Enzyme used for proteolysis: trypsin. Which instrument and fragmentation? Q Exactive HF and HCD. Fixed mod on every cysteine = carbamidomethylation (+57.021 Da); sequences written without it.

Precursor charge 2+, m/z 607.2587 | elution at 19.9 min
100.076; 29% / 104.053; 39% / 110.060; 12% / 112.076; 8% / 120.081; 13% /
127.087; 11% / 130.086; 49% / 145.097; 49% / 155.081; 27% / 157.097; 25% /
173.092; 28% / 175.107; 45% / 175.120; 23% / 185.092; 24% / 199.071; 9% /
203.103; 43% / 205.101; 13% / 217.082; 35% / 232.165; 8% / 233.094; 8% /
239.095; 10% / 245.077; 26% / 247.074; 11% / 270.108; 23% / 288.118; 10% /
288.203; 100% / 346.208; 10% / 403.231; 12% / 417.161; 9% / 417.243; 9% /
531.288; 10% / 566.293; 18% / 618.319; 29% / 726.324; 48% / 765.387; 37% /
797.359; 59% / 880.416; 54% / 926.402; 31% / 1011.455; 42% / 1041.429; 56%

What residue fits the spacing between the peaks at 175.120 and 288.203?
Gap 113.083: leucine or isoleucine (L/I), residue mass 113.084.

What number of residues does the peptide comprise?
10 residues long.

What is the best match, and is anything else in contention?
1. ATDEACYDIR	confident, 99%

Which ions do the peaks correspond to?
288.203: y2; 797.359: y6; 1041.429: y8; 145.097: a2; 726.324: y5; 217.082: internal-TD; 926.402: y7; 173.092: b2; 155.081: b2-18; 245.077: internal-DE; 270.108: b3-18; 175.120: y1; 566.293: y4; 403.231: y3; 288.118: b3; 417.161: b4; 199.071: internal-TD-18

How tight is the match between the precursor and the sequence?
Calculation gives m/z 607.2613, hence an error of -4.3 ppm.